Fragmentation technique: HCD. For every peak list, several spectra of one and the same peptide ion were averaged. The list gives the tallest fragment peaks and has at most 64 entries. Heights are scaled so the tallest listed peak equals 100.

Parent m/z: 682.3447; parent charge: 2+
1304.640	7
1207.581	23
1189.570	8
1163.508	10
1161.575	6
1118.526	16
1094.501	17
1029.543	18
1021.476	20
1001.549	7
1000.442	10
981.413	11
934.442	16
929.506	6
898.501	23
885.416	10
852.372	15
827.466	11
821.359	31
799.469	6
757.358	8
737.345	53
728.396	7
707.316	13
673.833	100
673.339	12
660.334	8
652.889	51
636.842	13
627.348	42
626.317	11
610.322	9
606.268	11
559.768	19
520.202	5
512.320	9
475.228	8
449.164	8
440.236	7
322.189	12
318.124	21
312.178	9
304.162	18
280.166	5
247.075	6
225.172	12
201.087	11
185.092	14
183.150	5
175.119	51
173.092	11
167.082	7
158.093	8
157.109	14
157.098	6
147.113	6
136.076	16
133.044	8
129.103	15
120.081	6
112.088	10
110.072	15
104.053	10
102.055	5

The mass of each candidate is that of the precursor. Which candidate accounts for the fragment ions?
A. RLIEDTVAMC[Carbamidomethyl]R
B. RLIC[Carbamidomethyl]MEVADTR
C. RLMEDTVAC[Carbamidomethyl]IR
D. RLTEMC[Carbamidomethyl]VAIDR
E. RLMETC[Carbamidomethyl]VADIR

A: RLIEDTVAMC[Carbamidomethyl]R.

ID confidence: 0.99
Marked peaks: 102.055 immonium E; 104.053 immonium M; 112.088 immonium R-NH3; 133.044 immonium C(cam); 157.109 y1-H2O; 158.093 y1-NH3; 175.119 y1; 318.124 y2-NH3; 449.164 y3-NH3; 512.320 b4; 520.202 y4-NH3; 610.322 b5-NH3; 627.348 b5; 673.339 precursor-H2O 2+; 673.833 precursor-NH3 2+; 728.396 b6; 737.345 y6; 799.469 a7; 827.466 b7; 852.372 y7; 898.501 b8; 981.413 y8; 1001.549 a9; 1029.543 b9; 1094.501 y9; 1161.575 a10; 1189.570 b10; 1207.581 y10